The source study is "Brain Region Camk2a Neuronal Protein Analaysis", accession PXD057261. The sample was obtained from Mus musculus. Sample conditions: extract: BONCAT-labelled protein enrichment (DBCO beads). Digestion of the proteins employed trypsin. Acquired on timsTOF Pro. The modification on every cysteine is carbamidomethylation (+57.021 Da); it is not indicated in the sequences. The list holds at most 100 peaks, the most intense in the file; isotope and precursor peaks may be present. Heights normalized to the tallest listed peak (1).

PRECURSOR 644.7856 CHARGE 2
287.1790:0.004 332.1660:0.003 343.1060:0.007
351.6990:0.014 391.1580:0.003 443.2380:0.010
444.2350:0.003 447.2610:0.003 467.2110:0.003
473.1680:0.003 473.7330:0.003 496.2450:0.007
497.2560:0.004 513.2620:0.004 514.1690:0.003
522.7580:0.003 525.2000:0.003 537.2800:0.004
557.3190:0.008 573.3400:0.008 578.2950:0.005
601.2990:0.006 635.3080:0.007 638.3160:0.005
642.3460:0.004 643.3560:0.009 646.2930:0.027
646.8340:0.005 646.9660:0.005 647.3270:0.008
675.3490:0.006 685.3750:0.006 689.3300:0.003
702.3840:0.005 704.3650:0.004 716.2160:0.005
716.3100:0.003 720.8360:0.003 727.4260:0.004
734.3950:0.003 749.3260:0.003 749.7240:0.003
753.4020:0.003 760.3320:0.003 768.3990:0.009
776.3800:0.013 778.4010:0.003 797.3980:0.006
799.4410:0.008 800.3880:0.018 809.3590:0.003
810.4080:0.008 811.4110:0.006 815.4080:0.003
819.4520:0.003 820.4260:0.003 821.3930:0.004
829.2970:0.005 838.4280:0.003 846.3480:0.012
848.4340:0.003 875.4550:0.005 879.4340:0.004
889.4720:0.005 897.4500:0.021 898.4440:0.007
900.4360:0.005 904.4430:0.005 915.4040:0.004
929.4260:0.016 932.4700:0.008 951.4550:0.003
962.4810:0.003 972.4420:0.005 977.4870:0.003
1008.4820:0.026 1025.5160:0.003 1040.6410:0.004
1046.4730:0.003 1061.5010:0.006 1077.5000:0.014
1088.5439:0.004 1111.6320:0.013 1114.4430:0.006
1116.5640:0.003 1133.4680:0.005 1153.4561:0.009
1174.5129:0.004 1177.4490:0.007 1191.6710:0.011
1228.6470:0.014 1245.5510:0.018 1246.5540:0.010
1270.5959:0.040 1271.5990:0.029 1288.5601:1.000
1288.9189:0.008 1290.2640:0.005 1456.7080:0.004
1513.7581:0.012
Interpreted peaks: y4 = 573.3400, y5 +E = 702.3840, y5^2 = 351.6990, y7^2 +ED = 473.7330, b3 +[-17.0265]-QAC = 343.1060, b6 +EDE = 716.2160, b7 +L = 829.2970, b9 +RE = 1114.4430, y3-NH3 = 443.2380, y5-NH3 = 685.3750, y6-NH3 = 800.3880, y7-NH3 = 929.4260, p = 1288.5601
Interpretation: [-17.0265]-QACEDELRER 60%
Neutral mass: 1287.557 Da